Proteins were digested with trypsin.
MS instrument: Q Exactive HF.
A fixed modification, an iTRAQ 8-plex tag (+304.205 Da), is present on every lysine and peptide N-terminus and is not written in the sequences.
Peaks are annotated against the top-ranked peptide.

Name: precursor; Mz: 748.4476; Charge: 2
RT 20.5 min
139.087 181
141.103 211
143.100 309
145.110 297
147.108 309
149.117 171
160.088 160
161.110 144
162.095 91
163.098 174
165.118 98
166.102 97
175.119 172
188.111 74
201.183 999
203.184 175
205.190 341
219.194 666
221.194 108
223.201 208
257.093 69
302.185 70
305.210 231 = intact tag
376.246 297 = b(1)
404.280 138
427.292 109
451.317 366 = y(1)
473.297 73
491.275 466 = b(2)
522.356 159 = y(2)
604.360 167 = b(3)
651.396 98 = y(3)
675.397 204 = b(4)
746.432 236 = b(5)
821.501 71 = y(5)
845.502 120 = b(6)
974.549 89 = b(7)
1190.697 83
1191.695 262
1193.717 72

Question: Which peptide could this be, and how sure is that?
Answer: ADLAAVEAK
Match confidence: 0.99

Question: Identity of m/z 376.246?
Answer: You are looking at b(1) at m/z 376.246, which corresponds to the first residue (A), charge 1+.

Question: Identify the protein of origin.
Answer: Cytoplasmic dynein 1 heavy chain 1 (A0A3Q1GM75), residues 3453 to 3461.

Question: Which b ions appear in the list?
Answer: b1, b2, b3, b4, b5, b6 and b7.